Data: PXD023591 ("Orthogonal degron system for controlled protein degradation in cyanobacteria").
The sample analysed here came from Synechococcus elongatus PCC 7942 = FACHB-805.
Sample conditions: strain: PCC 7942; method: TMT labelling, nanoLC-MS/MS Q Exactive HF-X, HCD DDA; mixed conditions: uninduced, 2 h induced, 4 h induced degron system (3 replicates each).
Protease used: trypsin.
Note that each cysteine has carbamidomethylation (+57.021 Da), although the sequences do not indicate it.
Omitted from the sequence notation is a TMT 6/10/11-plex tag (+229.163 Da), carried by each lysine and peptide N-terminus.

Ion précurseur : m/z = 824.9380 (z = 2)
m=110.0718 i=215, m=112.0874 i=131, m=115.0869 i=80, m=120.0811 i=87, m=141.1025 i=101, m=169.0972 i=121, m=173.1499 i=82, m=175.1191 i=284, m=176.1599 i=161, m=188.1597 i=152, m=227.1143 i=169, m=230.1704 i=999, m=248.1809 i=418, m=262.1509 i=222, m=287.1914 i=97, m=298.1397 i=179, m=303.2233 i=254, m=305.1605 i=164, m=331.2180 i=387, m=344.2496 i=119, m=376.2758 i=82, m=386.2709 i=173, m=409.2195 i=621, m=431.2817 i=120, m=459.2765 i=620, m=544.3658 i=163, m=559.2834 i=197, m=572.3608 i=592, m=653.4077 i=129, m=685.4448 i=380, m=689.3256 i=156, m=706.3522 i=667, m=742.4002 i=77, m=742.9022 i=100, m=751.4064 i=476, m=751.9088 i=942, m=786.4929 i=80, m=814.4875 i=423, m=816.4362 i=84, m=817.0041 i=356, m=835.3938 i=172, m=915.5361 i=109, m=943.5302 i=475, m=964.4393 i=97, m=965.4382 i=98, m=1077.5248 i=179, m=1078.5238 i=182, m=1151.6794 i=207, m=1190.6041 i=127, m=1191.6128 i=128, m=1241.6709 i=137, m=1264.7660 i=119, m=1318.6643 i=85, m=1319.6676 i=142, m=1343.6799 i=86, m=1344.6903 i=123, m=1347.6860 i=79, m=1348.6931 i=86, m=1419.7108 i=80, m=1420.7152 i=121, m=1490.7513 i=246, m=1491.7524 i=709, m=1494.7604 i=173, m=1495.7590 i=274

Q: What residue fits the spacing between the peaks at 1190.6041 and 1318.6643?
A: The step is 128.0602; glutamine (Q) has residue mass 128.0586 and matches it.

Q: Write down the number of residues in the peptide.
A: Number of residues: 12.

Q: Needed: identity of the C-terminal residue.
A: Phenylalanine, F.

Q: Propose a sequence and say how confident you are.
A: TQLLEEPAESRF - 99%

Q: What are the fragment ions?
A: y3 (409.2195) | y6 (706.3522) | y7 (835.3938) | y8 (964.4393) | y9 (1077.5248) | y10 (1190.6041) | y11 (1318.6643) | b1 (331.2180) | b2 (459.2765) | b3 (572.3608) | b4 (685.4448) | b5 (814.4875) | b6 (943.5302) | b11++ (742.4002) | y2-NH3 (305.1605) | y6-NH3 (689.3256) | a1 (303.2233) | a2 (431.2817) | a3 (544.3658) | a5 (786.4929) | a6 (915.5361) | int(EPA) (298.1397) | Imm-R-NH3 (112.0874) | Imm-F (120.0811) | whole tag (230.1704) | b11++ M+1 (742.9022) | y8 M+1 (965.4382) | y9 M+1 (1078.5238) | y10 M+1 (1191.6128)

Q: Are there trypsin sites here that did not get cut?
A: 1 found, after R11.

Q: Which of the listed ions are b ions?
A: b1, b2, b3, b4, b5, b6 and b11.

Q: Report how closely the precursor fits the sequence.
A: The calculated m/z equals 824.9408; accordingly, the error equals -3.4 ppm.